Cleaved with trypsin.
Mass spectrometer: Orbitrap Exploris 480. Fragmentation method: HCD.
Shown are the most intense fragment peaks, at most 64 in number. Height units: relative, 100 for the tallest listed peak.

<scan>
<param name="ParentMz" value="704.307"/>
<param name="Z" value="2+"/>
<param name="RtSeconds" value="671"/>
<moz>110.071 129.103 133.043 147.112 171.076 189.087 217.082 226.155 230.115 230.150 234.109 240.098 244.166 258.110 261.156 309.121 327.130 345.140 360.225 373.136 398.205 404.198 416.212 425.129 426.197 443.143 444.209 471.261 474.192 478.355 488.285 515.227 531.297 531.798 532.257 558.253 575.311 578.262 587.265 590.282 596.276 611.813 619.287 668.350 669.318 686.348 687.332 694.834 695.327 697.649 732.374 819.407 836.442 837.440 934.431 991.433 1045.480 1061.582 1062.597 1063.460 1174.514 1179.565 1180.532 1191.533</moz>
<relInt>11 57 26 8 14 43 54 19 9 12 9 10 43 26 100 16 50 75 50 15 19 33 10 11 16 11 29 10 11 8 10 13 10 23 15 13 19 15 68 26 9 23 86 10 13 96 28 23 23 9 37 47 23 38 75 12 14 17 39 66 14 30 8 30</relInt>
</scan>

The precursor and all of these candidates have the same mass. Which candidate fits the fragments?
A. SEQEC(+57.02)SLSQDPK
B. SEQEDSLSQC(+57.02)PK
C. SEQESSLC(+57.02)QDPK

B

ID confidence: 0.99
Peak assignments:
147.11	y1 +K
244.17	y2 +P
404.20	y3 +C(+57.02)
532.26	y4 +Q
619.29	y5 +S
732.37	y6 +L
819.41	y7 +S
934.43	y8 +D
1063.46	y9 +E
1191.53	y10 +Q
596.28	y10++
217.08	b2 +SE
345.14	b3 +Q
474.19	b4 +E
129.10	y1-H2O
226.16	y2-H2O
515.23	y4-NH3
1174.51	y10-NH3
587.27	y10-H2O++
327.13	b3-H2O
189.09	a2
230.12	int. EQ-CO
240.10	int. EQ-H2O
258.11	int. EQ
373.14	int. QED
416.21	int. SLSQ
133.04	imm C(cam)